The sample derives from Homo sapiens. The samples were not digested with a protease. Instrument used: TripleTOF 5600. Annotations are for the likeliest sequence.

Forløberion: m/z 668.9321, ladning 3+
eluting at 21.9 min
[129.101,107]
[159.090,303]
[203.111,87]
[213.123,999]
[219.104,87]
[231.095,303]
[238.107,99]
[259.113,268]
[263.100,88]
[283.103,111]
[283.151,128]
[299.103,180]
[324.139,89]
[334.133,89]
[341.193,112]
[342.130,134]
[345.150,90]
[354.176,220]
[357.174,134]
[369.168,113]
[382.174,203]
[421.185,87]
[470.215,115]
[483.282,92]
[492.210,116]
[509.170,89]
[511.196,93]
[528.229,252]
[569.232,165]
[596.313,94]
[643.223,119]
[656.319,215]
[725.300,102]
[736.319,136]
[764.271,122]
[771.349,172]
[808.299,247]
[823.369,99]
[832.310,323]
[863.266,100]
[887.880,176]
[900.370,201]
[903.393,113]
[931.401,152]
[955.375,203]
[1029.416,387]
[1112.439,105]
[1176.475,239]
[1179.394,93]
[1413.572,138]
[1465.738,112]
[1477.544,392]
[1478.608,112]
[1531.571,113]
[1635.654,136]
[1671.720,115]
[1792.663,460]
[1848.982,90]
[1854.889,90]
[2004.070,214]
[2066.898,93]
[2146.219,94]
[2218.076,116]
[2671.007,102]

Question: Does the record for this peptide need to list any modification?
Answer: Yes. Modification entry: oxidation on M9.

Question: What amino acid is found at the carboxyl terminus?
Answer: Proline, P.

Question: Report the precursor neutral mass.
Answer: A neutral mass of 2003.774 Da follows from (m/z − 1.00728) × 3.

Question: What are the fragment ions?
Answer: 213.123 -> y2 +PP, 528.229 -> y4 +WE, 470.215 -> b4, 656.319 -> b5 +W, 771.349 -> b6 +D, 900.370 -> b7 +E, 1029.416 -> b8 +E, 1176.475 -> b9 +M[+15.9949], 1477.544 -> b12 +DGE, 832.310 -> b13^2 +W, 1792.663 -> b14 +E, 1112.439 -> b9-CH4SO, 342.130 -> internal-PED, 159.090 -> imm. W

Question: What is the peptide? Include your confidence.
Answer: KPEDWDEEM[+15.9949]DGEWEPP (confidence 0.99)